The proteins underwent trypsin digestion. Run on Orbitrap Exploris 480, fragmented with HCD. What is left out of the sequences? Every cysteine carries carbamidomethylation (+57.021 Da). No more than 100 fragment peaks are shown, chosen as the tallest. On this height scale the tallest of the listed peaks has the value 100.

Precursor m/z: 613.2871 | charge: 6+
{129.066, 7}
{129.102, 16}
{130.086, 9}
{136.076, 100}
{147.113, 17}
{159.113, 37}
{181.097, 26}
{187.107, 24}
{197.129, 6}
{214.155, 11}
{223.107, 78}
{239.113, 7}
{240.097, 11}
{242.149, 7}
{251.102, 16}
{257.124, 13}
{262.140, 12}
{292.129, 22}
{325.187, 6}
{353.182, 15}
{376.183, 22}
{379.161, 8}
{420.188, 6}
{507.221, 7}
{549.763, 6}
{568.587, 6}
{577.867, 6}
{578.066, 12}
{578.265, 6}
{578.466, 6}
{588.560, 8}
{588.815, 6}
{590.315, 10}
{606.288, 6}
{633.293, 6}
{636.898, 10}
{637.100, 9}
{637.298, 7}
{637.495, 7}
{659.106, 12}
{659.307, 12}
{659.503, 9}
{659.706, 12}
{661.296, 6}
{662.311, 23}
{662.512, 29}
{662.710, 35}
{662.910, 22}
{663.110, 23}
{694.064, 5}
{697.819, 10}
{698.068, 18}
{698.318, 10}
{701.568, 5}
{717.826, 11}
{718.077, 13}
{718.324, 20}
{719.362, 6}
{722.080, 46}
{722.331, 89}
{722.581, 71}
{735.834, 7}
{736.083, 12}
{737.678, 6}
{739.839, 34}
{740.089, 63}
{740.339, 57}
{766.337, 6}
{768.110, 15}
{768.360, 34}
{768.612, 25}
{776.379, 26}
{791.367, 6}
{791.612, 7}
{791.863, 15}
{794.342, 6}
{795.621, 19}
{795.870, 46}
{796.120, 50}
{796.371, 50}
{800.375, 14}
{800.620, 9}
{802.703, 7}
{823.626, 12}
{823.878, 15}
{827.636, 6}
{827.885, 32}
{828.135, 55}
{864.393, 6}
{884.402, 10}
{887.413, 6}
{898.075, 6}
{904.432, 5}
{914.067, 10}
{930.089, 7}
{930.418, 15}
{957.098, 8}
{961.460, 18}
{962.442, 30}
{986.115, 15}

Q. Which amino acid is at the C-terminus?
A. K, lysine.

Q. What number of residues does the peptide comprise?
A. 31 amino acid residues.

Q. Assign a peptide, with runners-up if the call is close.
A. VSYQQIAPHMTRQFQSRCPTCHGQGETINDK
Chance of being right: 99%

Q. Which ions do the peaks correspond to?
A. y1 +K at 147.113, y2 +D at 262.140, y3 +N at 376.183, y5 +TI at 590.315, y7 +GE at 776.379, y8 +Q at 904.432, y9 +G at 961.460, y10++ +H at 549.763, y11+++ +C at 420.188, y16++ at 930.418, y22+++ at 884.402, y23+++ +H at 930.089, y24+++ +P at 962.442, b2 +VS at 187.107, b5 +YQQ at 606.288, b25+++ at 986.115, y1-H2O at 129.102, y1-NH3 at 130.086, y8-NH3 at 887.413, a2 at 159.113, internal-SYQ at 379.161, internal-SYQQ at 507.221, Y immonium at 136.076